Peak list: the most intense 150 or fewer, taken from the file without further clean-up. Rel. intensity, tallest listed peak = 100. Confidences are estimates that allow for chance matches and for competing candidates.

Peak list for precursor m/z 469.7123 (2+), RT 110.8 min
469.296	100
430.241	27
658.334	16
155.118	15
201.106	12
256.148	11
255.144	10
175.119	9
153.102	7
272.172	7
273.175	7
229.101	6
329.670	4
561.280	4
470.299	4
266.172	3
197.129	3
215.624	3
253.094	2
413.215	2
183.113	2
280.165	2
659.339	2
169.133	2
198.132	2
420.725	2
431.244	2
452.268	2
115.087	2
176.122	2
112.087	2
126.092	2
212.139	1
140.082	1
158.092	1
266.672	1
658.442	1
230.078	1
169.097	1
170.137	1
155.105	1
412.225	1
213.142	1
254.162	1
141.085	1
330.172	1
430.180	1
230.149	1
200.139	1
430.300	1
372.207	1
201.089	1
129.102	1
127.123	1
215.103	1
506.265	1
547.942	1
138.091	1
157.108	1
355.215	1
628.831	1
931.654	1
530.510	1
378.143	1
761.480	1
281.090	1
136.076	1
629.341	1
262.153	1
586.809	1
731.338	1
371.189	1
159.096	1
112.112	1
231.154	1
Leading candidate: S[Phospho]IPMPASR (very strong)
Calculated monoisotopic mass: 937.4093 Da; Explained intensity: 35%; Cleavages seen: 5 of 7; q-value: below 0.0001; Protein's organism: Homo sapiens; Precursor neutral mass: 937.410 Da; Stretches of unproven order: S1-I2, P5-A6
Ion assignments:
  175.119 y1+
  262.153 y2+
  430.241 y4+
  215.624 y4++
  561.280 y5+
  658.334 y6+
  329.670 y6++
  281.090 b2+
  378.143 b3+
  157.108 y1-H2O+
  158.092 y1-NH3+
  413.215 y4-NH3+
  183.113 b2-H3PO4+
  280.165 b3-H3PO4+
  253.094 a2+
  420.725 precursor-H3PO4++
  169.097 int(PA)
  201.106 int(PM-CO)
  229.101 int(PM)
  112.087 imm R-NH3
  159.096 y1-NH3+ iso1
  176.122 y1+ iso1
  330.172 y6++ iso1
  431.244 y4+ iso1
  659.339 y6+ iso1

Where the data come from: The biological material was derived from Homo sapiens. Conditions of this sample: health: multiple myeloma; strain: AMO-1; extract: phosphopeptide enrichment (Fe3+-IMAC). Proteins were cut into peptides with trypsin. Instrument: Q Exactive Plus; fragmentation: HCD.